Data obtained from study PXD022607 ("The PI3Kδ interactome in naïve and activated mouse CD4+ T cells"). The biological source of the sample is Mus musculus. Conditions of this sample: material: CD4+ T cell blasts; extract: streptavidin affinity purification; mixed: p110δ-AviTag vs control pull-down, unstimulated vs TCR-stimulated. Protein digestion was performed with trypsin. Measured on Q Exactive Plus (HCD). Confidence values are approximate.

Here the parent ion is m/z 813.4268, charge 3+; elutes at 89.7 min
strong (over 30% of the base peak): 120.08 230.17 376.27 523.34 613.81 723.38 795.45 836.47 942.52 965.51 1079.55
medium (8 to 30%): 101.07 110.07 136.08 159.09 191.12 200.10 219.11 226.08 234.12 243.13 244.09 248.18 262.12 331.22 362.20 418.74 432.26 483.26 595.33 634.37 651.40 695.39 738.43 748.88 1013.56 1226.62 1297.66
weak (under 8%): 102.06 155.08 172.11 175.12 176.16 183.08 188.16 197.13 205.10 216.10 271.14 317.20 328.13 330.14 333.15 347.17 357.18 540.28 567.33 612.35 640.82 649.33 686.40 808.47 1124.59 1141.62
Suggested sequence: [TMT6plex]-TTYQIENFAQAFGSQFK[TMT6plex] (very strong)
Elemental formula: C107[13C]8H170N24[15N]2O32; Theoretical neutral mass: 2437.2684 Da; Error: -4.0 ppm; Share of listed intensity explained: 79%; Cleavages seen: 16 of 16; Taxon: Mus musculus; Measured neutral mass: 2437.259 Da; Residues whose order the peaks leave open: none
Peaks accounted for: 101.07 [immonium Q], 102.06 [immonium E], 120.08 [immonium F], 136.08 [immonium Y], 172.11 [internal AQ-CO], 191.12 [internal FA-CO], 200.10 [internal AQ], 205.10 [internal FG], 216.10 [internal SQ], 219.11 [internal FA], 226.08 [internal EN-H2O], 230.17 [whole tag], 234.12 [internal NF-CO], 243.13 [internal IE], 244.09 [internal EN], 262.12 [internal NF], 271.14 [internal AQA], 331.22 [b1], 333.15 [internal NFA], 347.17 [internal FAQ], 357.18 [internal IEN], 376.27 [y1], 432.26 [b2], 523.34 [y2], 567.33 [a3], 595.33 [b3], 634.37 [y3-NH3], 651.40 [y3], 695.39 [a4], 723.38 [b4], 738.43 [y4], 795.45 [y5], 808.47 [a5], 836.47 [b5], 942.52 [y6], 965.51 [b6], 1013.56 [y7], 1079.55 [b7], 1124.59 [y8-NH3], 1141.62 [y8], 1226.62 [b8], 1297.66 [b9]